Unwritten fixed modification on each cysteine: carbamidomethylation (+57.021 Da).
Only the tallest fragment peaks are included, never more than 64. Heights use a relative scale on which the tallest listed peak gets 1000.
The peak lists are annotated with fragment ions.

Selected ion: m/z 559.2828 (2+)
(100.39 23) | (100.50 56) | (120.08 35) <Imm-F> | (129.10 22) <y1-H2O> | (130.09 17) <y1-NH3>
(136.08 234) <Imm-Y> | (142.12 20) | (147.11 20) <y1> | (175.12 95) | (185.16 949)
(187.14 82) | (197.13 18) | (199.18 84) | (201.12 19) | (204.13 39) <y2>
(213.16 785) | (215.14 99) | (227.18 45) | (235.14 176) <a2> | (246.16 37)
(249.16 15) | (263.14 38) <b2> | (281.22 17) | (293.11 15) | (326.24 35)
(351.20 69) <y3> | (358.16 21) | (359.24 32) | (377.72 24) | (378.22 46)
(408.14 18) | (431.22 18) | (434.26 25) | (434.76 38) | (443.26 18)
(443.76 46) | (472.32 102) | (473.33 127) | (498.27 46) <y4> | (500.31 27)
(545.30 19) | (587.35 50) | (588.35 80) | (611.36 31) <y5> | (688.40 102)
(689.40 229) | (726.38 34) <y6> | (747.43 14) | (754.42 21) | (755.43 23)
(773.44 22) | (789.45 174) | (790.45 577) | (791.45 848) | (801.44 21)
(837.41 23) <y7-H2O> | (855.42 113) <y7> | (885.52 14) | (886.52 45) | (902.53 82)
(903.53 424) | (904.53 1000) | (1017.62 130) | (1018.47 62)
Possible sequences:
- VYEDLFFGK [probable, 90%]
Modifications: none
Chemical formula: C55H76N10O15
Error: +1.7 ppm
Matched intensity: 12%
Backbone bonds with an ion: 7 of 8
Precursor neutral mass: 1116.551 Da
Order taken from the database: V1-Y2
Further peaks fit a co-eluting peptide: VLITTDLLAR [z=2] - y1 175.12, b2 213.16, y2 246.16, b3 326.24, y3 359.24, y4 472.32, y5 587.35, y6 688.40, y7 789.45, y8 902.53

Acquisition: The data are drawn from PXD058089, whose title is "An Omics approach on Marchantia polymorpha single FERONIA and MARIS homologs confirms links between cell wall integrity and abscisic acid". The sample was taken from Marchantia polymorpha. Sample conditions: run type: fraction series; material: thallus with rhizoids; pooled conditions: Tak-1, Tak-2, Mpfer-1, Mpmri-1; extract: strong cation exchange fractionation; fraction: SCX fraction 6. Digestion of the proteins employed trypsin. Measured on Q Exactive Plus (HCD).